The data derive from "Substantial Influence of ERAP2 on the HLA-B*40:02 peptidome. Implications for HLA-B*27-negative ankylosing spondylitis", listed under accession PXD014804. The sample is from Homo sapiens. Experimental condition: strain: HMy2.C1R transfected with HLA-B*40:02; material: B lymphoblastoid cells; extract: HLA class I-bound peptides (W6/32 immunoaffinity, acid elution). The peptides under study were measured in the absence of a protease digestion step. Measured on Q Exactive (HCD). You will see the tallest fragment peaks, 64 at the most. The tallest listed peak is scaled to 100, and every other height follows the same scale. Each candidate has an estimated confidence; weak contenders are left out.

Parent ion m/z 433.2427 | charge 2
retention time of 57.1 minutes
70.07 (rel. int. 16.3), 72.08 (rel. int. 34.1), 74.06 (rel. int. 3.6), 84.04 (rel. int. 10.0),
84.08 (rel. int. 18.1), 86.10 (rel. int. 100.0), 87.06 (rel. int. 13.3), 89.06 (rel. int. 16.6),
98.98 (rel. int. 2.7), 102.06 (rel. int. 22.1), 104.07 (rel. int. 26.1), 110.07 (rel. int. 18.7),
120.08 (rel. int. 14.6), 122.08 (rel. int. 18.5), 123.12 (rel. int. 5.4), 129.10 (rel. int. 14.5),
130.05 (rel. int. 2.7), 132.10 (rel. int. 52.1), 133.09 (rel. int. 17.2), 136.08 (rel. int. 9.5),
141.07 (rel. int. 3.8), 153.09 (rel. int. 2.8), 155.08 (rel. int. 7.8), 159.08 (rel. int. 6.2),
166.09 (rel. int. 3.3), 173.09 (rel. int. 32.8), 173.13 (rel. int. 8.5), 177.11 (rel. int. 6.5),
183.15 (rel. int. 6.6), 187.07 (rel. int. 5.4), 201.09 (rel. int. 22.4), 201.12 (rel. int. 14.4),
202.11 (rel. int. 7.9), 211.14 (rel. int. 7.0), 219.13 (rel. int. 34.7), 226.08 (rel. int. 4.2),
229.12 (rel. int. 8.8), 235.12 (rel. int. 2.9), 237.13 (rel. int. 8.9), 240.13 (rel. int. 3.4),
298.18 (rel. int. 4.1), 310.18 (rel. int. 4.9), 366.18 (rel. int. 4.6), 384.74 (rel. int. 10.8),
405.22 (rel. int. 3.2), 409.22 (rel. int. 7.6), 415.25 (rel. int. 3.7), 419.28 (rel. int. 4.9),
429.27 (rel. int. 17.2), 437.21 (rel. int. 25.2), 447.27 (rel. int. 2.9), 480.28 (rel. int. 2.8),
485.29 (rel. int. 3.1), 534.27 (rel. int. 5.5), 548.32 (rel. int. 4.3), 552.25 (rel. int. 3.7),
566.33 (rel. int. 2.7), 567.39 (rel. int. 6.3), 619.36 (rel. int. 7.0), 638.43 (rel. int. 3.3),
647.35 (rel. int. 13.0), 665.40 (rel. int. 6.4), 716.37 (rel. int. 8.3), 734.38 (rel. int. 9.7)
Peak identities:
ion	m/z
imm(P)	70.07
imm(V)	72.08
imm(E-H2O)	84.04
imm(L/I)	86.10
imm(E)	102.06
imm(H)	110.07
y1	132.10
a2	173.09
int. PI-CO	183.15
b2	201.09
y2-H2O	201.12
int. PI	211.14
y2	219.13
int. EV	229.12
int. HP	235.12
int. VH	237.13
int. PIS	298.18
int. EVH	366.18
a4	409.22
y4	429.27
b4	437.21
int. VHPI	447.27
b5	534.27
y5-H2O	548.32
y5	566.33
a6	619.36
b6	647.35
y6	665.40
b7-H2O	716.37
b7	734.38
Likeliest peptide: AEVHPISL
Confidence: confident
Molecular formula: C39H64N10O12
Share of listed intensity explained: 65%
Bonds covered: 6 of 7
Taxon: Homo sapiens